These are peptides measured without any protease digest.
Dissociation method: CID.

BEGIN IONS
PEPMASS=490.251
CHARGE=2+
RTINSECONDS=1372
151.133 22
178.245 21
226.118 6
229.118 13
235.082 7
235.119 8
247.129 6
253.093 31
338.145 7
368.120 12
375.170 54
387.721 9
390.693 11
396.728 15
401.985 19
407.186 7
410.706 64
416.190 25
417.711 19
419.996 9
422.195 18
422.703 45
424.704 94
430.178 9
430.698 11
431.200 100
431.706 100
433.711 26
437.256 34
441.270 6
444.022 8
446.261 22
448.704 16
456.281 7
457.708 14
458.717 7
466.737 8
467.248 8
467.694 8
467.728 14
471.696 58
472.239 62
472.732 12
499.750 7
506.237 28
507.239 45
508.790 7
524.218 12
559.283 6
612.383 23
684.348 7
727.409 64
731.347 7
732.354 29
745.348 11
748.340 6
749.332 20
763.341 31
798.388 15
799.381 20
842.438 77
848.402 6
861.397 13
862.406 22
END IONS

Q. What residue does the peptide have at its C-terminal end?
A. Leucine or isoleucine, written L/I.

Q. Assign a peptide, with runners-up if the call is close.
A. HDDRPQVL
Est. probability: 99%
Alternatives: none

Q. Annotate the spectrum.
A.
b_2-H2O 235.08
b_2 253.09
b_3 368.12
b_6²⁺ 375.17
b_7-NH3²⁺ 416.19
b_7²⁺ 424.70
y_4 456.28
b_4 524.22
y_5 612.38
y_6 727.41
b_6 749.33
y_7 842.44
b_7 848.40

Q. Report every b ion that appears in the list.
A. b2, b3, b4, b6 and b7.